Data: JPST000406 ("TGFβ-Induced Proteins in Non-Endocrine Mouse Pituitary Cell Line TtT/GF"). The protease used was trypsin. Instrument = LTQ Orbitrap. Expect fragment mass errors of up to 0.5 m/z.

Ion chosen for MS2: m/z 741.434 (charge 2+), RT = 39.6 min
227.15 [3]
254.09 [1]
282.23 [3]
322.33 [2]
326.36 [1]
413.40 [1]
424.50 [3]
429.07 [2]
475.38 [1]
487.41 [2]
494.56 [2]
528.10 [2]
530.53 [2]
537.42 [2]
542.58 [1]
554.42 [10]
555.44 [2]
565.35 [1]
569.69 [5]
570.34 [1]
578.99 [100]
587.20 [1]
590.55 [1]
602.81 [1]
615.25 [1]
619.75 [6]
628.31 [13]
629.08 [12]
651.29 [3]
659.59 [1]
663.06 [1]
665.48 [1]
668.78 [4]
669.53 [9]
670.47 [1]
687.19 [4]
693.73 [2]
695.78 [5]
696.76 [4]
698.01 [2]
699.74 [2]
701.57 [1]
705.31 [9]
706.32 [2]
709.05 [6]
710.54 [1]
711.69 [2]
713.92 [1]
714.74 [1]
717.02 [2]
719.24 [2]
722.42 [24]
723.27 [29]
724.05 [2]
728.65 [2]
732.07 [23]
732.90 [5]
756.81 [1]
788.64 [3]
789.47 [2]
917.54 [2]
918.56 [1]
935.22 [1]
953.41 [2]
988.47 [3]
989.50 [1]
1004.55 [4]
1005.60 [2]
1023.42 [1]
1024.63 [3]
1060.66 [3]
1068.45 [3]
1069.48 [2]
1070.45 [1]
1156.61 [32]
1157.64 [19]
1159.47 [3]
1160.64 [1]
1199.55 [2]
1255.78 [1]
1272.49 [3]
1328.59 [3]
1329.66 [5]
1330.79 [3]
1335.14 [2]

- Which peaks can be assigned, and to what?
  487.41: y4, 988.47: y9, 530.53: y10 2+ +A, 1156.61: y11 +P, 578.99: y11 2+, 628.31: y12 2+ +V, 227.15: b2 +LL, 1329.66: b13, 723.27: a8, 732.07: precursor-H2O 2+, 989.50: y9 isotope, 1157.64: y11 isotope, 1330.79: b13 isotope

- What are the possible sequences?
  1. LLVPAAEGEDSLK[Label:13C(6)]K[Label:13C(6)] [99%]